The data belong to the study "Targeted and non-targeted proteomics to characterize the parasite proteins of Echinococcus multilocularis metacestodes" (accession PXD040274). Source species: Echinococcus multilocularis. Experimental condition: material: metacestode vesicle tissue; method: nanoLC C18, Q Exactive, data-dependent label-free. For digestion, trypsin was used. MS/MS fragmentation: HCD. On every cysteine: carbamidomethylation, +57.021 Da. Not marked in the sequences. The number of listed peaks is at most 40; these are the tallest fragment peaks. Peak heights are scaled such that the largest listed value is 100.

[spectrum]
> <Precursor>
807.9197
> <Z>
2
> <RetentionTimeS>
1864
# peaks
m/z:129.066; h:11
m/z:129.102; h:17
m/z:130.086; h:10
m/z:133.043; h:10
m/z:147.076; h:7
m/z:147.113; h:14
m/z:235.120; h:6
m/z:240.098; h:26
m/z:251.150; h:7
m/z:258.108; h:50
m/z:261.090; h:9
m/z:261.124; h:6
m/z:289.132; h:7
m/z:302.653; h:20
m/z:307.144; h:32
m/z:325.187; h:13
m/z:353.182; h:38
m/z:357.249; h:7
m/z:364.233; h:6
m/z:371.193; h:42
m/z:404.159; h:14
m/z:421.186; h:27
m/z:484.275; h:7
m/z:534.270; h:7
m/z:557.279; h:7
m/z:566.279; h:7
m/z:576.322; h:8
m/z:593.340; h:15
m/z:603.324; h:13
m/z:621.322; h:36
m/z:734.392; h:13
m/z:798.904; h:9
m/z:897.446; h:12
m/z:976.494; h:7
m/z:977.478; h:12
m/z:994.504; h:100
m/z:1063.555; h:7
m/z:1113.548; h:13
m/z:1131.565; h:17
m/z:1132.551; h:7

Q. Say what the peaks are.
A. 147.11 is y1 +K, 307.14 is y2 +C, 421.19 is y3 +N, 534.27 is y4 +L, 734.39 is y6 +LS, 897.45 is y7 +Y, 994.50 is y8 +P, 1131.57 is y9 +H, 566.28 is y9 2+, 258.11 is b2 +EQ, 371.19 is b3 +L, 484.28 is b4 +L, 129.10 is y1-H2O, 130.09 is y1-NH3, 289.13 is y2-H2O, 404.16 is y3-NH3, 976.49 is y8-H2O, 977.48 is y8-NH3, 1113.55 is y9-H2O, 557.28 is y9-H2O 2+, 240.10 is b2-H2O, 353.18 is b3-H2O, 603.32 is b5-H2O, 1063.56 is b9-H2O, 235.12 is int HP, 251.15 is int LH, 261.12 is int PY, 364.23 is int LLH, 133.04 is Imm-C(cam)

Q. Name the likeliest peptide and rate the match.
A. EQLLHPYLSLNCK 0.99

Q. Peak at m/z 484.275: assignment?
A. What appears at m/z 484.275 is b4, namely the first 4 residues (EQLL), charge 1+.

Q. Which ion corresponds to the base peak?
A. What appears at m/z 994.504 is y8, namely the last 8 residues (PYLSLNCK), charge 1+.